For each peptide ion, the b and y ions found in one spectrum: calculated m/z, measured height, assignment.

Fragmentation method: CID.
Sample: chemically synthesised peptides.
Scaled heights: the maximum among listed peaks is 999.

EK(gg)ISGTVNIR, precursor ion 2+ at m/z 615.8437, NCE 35
746.416;999 <y7>
859.500;639 <y8>
659.383;330 <y6>
402.246;210 <y3>
485.272;190 <b3>
501.314;150 <y4>
372.188;120 <b2>
288.203;60 <y2>
551.322;60 <y9(2+)>
602.362;60 <y5>
315.166;40 <b5(2+)>
572.304;30 <b4>
175.119;20 <y1>
829.441;20 <b7>
1056.568;20 <b9>
730.373;10 <b6>

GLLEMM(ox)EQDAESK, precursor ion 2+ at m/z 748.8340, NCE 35
663.781;999 <y11(2+)>
1084.429;829 <y9>
953.388;619 <y8>
1213.471;519 <y10>
1263.523;480 <b11>
806.353;390 <y7>
549.251;310 <y5>
1134.481;260 <b10>
677.310;220 <y6>
948.417;200 <b8>
691.315;190 <b6>
1063.443;180 <b9>
434.225;150 <y4>
234.145;140 <y2>
363.187;140 <y3>
820.358;140 <b7>
413.239;120 <b4>
544.280;120 <b5>
607.239;120 <y10(2+)>
542.718;100 <y9(2+)>
284.197;90 <b3>
1350.555;80 <b12>
1326.555;60 <y11>
720.323;40 <y12(2+)>
477.198;10 <y8(2+)>

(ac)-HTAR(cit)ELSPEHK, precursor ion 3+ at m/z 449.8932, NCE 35
584.801;999 <y10(2+)>
510.267;989 <y4>
597.299;729 <y5>
419.706;719 <b7(2+)>
638.289;639 <b5>
355.695;410 <y6(2+)>
601.283;250 <b10(2+)>
299.153;240 <y5(2+)>
180.077;230 <b1>
255.127;220 <b4(2+)>
319.648;190 <b5(2+)>
376.190;160 <b6(2+)>
498.759;160 <y8(2+)>
284.172;150 <y2>
413.214;150 <y3>
710.383;150 <y6>
147.113;130 <y1>
839.426;130 <y7>
534.278;120 <y9(2+)>
751.373;110 <b6>
352.162;100 <b3>
509.247;100 <b4>
281.124;70 <b2>
838.405;60 <b7>
468.233;30 <b8(2+)>
532.754;30 <b9(2+)>
142.589;10 <y2(2+)>

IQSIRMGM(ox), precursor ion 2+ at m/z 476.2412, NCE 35
710.332;999 <y6>
242.150;340 <b2>
166.053;120 <y1>
419.699;80 <y7(2+)>
623.300;80 <y5>
510.216;70 <y4>
786.429;60 <b7>
329.182;50 <b3>
354.115;50 <y3>
598.367;50 <b5>
729.408;30 <b6>
838.391;30 <y7>
223.075;20 <y2>
442.266;20 <b4>
312.154;10 <y5(2+)>
393.718;10 <b7(2+)>

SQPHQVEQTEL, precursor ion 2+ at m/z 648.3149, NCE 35
582.768;999 <b10(2+)>
934.438;295 <b8>
1080.532;230 <y9>
677.337;205 <b6>
806.379;205 <b7>
1035.485;205 <b9>
540.770;166 <y9(2+)>
518.246;128 <b9(2+)>
619.293;102 <y5>
362.192;77 <y3>
490.251;77 <y4>
216.098;64 <b2>
578.268;64 <b5>
467.723;51 <b8(2+)>
261.145;38 <y2>
604.799;38 <y10(2+)>
403.693;26 <b7(2+)>
450.210;26 <b4>
718.362;26 <y6>
846.420;26 <y7>
492.243;13 <y8(2+)>
1164.528;13 <b10>

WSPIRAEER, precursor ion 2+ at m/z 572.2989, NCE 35
840.436;999 <b7>
304.162;818 <y2>
660.342;272 <y5>
969.479;272 <b8>
175.119;182 <y1>
435.743;182 <y7(2+)>
773.426;182 <y6>

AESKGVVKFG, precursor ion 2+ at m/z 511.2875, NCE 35
411.248;999 <y8(2+)>
606.361;350 <y6>
473.771;340 <b9(2+)>
671.372;330 <b7>
799.467;330 <b8>
223.108;300 <y2>
351.203;190 <y3>
821.488;160 <y8>
572.304;130 <b6>
450.271;110 <y4>
201.087;90 <b2>
734.456;60 <y7>
475.769;50 <y9(2+)>
288.119;30 <b3>
367.732;30 <y7(2+)>
416.214;30 <b4>
549.340;30 <y5>
400.237;20 <b8(2+)>

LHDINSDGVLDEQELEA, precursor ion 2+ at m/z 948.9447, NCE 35
904.421;999 <b16(2+)>
839.900;370 <b15(2+)>
1064.537;370 <b10>
783.358;230 <b14(2+)>
1179.564;200 <b11>
795.363;180 <b7>
1308.607;140 <b12>
1436.665;140 <b13>
833.352;120 <y7>
1102.526;120 <y10>
1565.708;120 <b14>
718.325;90 <y6>
892.403;90 <y16(2+)>
1217.553;80 <y11>
1678.792;80 <b15>
589.283;60 <y5>
593.304;60 <b5>
680.336;50 <b6>
852.385;50 <b8>
1304.585;50 <y12>
1418.628;40 <y13>
951.453;30 <b9>
332.182;20 <y3>
366.177;20 <b3>
461.224;20 <y4>
479.261;20 <b4>
590.286;20 <b11(2+)>
1045.505;20 <y9>
1646.739;10 <y15>

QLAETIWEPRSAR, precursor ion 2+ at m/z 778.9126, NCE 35
586.342;999 <y5>
714.883;583 <y12(2+)>
558.301;500 <y9(2+)>
658.341;250 <y11(2+)>
715.385;250 <y6>
901.464;250 <y7>
1382.706;250 <b12>
442.230;166 <b4>
507.778;166 <y8(2+)>
612.822;166 <b10(2+)>
656.361;166 <b6>
971.483;166 <b8>
333.188;83 <y3>
691.857;83 <b12(2+)>
1014.548;83 <y8>
1115.596;83 <y9>

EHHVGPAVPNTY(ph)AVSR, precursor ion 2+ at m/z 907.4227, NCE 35
987.430;999 <y8>
842.901;899 <y15(2+)>
1311.609;769 <y12>
774.372;649 <y14(2+)>
827.416;410 <b8>
890.377;370 <y7>
1254.588;330 <y11>
1410.678;230 <y13>
1086.498;190 <y9>
1157.535;130 <y10>
503.236;120 <b4>
404.168;110 <b3>
776.334;110 <y6>
691.798;90 <b12(2+)>
560.258;80 <b5>
675.286;60 <y5>
820.367;60 <b15(2+)>
656.308;50 <y12(2+)>
361.219;40 <y3>
462.738;40 <b9(2+)>
494.218;40 <y8(2+)>
519.759;40 <b10(2+)>
570.283;40 <b11(2+)>
657.310;40 <b6>
705.842;40 <y13(2+)>
728.347;40 <b7>
776.851;40 <b14(2+)>
1139.559;40 <b11>
1547.737;40 <y14>
543.753;30 <y9(2+)>
627.798;30 <y11(2+)>
432.257;20 <y4>
1038.512;20 <b10>
262.151;10 <y2>
727.317;10 <b13(2+)>
1552.694;10 <b14>

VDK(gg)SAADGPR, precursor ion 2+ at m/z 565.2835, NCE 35
673.326;999 <y7>
515.257;719 <y5>
329.193;659 <y3>
458.236;569 <y8(2+)>
801.374;559 <b7>
457.241;370 <b3>
586.294;310 <y6>
444.220;170 <y4>
544.273;150 <b4>
686.347;80 <b6>
429.701;70 <b8(2+)>
615.310;50 <b5>
915.464;50 <y8>
1030.491;40 <y9>
401.190;30 <b7(2+)>
175.119;20 <y1>
272.172;20 <y2>
858.395;20 <b8>
308.158;10 <b5(2+)>
337.167;10 <y7(2+)>

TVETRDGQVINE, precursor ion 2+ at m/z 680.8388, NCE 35
1099.574;999 <b10>
986.490;579 <b9>
887.422;340 <b8>
262.103;330 <y2>
607.312;310 <b11(2+)>
375.187;180 <y3>
474.256;140 <y4>
580.781;140 <y10(2+)>
1160.554;140 <y10>
493.749;120 <b9(2+)>
587.315;110 <b5>
550.291;100 <b10(2+)>
1031.512;100 <y9>
702.342;60 <b6>
774.363;60 <y7>
759.363;40 <b7>
330.166;30 <b3>
602.314;30 <y5>
659.336;30 <y6>
930.464;30 <y8>
201.123;20 <b2>
1213.617;20 <b11>
516.259;10 <y9(2+)>

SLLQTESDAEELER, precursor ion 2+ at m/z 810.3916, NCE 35
948.427;999 <y8>
1178.517;929 <y10>
710.334;709 <y12(2+)>
1077.469;539 <y9>
653.792;460 <y11(2+)>
546.288;340 <y4>
861.395;340 <y7>
746.368;260 <y6>
675.331;250 <y5>
1306.576;210 <y11>
672.356;180 <b6>
417.246;170 <y3>
1074.495;140 <b10>
543.314;110 <b5>
304.162;100 <y2>
314.207;90 <b3>
874.415;90 <b8>
1203.538;90 <b11>
1316.622;90 <b12>
1445.664;90 <b13>
442.266;80 <b4>
945.452;80 <b9>
759.388;70 <b7>
1419.660;40 <y12>

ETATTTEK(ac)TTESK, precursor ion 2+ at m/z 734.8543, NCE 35
965.479;999 <y8>
1066.526;809 <y9>
864.431;659 <y7>
565.283;589 <y5>
464.235;420 <y4>
1167.574;340 <y10>
619.809;240 <y11(2+)>
584.291;210 <y10(2+)>
234.145;190 <y2>
363.187;150 <y3>
1238.611;150 <y11>
1235.564;130 <b11>
904.426;110 <b8>
1005.474;100 <b9>
403.182;60 <b4>
1106.521;60 <b10>
504.230;50 <b5>
533.767;50 <y9(2+)>
605.278;50 <b6>
1322.596;40 <b12>
302.135;30 <b3>
661.802;30 <b12(2+)>
670.333;20 <y12(2+)>
231.098;10 <b2>
368.198;10 <y6(2+)>
503.240;10 <b9(2+)>
553.764;10 <b10(2+)>